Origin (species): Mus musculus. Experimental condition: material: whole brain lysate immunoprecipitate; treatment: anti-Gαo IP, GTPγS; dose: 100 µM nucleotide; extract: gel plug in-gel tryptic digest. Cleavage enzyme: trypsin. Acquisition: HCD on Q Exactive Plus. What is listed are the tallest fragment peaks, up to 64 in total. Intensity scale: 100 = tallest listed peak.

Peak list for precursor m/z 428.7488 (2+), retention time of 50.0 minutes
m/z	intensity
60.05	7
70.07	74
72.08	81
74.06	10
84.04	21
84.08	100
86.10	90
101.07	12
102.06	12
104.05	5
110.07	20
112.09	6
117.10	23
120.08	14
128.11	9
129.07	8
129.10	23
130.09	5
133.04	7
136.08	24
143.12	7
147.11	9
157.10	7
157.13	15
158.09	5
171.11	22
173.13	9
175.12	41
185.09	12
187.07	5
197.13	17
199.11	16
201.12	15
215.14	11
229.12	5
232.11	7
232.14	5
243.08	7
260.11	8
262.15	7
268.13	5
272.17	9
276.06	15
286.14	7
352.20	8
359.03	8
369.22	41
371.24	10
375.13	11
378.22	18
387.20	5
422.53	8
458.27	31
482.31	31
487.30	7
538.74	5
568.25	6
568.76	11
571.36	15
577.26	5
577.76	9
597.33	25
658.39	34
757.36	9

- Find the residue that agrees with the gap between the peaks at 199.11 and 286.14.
  The distance between the peaks is 87.03, which fits the residue mass of serine (S), 87.03.

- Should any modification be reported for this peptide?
  None to report.

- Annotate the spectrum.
  y1 +R	175.12
y3 +PV	371.24
y4 +S	458.27
y5 +I	571.36
y6 +S	658.39
y7^2 +P	378.22
b2 +TP	199.11
b3 +S	286.14
y1-NH3	158.09
b3-H2O	268.13
a1	74.06
a2	171.11
int(PS-CO)	157.10
int(SI-CO)	173.13
int(PS)	185.09
int(PV)	197.13
int(SI)	201.12
immonium S	60.05
immonium P	70.07
immonium V	72.08
immonium L/I	86.10
immonium R-NH3	112.09

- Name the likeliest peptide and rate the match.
    TPSISPVR	99%

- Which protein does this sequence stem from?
  Catenin delta-2 (Ctnnd2, O35927), residues 1078 to 1085.

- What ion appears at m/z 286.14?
  The peak at m/z 286.14 is assigned to b3, which represents the first 3 residues (TPS), charge 1+.

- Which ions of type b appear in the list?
  b2 and b3.